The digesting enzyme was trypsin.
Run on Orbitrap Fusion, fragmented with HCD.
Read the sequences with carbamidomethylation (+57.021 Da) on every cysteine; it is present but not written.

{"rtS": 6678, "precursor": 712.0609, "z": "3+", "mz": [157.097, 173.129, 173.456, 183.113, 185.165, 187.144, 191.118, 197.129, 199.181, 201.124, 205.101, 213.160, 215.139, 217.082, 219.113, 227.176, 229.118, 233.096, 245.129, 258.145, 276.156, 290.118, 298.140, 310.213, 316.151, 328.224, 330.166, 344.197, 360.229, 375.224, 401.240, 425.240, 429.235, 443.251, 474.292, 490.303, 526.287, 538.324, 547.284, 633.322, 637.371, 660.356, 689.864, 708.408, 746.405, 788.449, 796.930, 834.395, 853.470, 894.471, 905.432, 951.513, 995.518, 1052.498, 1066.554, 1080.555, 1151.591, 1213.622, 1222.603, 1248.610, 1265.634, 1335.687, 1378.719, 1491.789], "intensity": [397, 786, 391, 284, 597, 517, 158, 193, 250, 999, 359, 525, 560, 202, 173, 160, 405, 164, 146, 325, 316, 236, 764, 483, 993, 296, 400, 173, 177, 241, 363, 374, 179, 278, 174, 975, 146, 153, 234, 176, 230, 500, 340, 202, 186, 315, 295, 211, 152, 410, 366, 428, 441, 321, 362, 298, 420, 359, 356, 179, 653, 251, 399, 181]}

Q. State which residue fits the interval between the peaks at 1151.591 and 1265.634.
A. The difference is 114.043, which corresponds to asparagine (N), residue mass 114.043.

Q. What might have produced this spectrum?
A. VTDIITLLNAEYKGEVVEK [0.99]

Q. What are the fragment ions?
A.
* 276.156 = y2
* 375.224 = y3
* 474.292 = y4
* 660.356 = y6
* 788.449 = y7
* 951.513 = y8
* 1080.555 = y9
* 1151.591 = y10
* 1265.634 = y11
* 633.322 = y11++
* 1378.719 = y12
* 689.864 = y12++
* 746.405 = y13++
* 796.930 = y14++
* 853.470 = y15++
* 201.124 = b2
* 316.151 = b3
* 429.235 = b4
* 258.145 = y2-H2O
* 1248.610 = y11-NH3
* 183.113 = b2-H2O
* 298.140 = b3-H2O
* 173.129 = a2
* 401.240 = a4
* 187.144 = internal IT-CO
* 197.129 = internal IT-H2O
* 199.181 = internal II-CO
* 215.139 = internal IT
* 217.082 = internal TD
* 227.176 = internal II
* 229.118 = internal DI
* 310.213 = internal IIT-H2O
* 328.224 = internal IIT
* 330.166 = internal TDI
* 443.251 = internal TDII

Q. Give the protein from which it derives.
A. UDP-3-O-acylglucosamine N-acyltransferase (lpxD, Q8R6D9), residues 5 to 23.

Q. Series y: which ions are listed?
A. y2, y3, y4, y6, y7, y8, y9, y10, y11, y12, y13, y14 and y15.

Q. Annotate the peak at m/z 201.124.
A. For m/z 201.124, the assignment is b2: the first 2 residues (VT), charge 1+.

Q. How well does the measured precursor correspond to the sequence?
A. Error +1.9 ppm vs. calculated m/z 712.0596.